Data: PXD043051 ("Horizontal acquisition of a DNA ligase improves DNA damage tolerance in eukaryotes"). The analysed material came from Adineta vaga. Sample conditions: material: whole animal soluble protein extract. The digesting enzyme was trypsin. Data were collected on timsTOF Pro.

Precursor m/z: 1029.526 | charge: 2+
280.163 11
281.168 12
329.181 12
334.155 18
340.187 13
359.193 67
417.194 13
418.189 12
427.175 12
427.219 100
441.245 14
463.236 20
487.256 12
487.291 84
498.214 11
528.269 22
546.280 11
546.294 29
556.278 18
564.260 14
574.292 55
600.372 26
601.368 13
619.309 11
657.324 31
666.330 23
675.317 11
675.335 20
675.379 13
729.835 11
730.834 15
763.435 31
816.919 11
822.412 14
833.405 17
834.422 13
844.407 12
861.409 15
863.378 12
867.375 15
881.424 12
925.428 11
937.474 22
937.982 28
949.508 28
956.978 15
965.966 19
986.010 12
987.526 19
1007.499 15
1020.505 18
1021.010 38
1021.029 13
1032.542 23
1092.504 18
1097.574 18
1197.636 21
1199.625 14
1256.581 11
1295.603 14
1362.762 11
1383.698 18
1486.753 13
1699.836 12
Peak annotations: 359.193 y3 +PDK, 487.291 y4 +K, 600.372 y5 +I, 763.435 y6 +Y, 949.508 y7 +W, 1197.636 y9 +TF, 1383.698 y10 +W, 937.474 y14 2+, 986.010 y15 2+ +P, 427.219 b4, 574.292 b5 +F, 675.335 b6 +T, 861.409 b7 +W, 1295.603 b10 +TFW, 1699.836 b13 +YIK, 280.163 b3-H2O, 556.278 b5-H2O, 657.324 b6-H2O, 546.294 a5, 1020.505 prec-H2O 2+, 1021.010 prec-NH3 2+, 334.155 int FW, 340.187 int PLE, 463.236 int WYI, 487.256 int PLEF, 937.982 y14 2+ isotope
Putative peptide: SPLEFTWTFWYIKPDK 99%
Calculated monoisotopic mass: 2057.0299 Da | Share of listed intensity explained: 59% | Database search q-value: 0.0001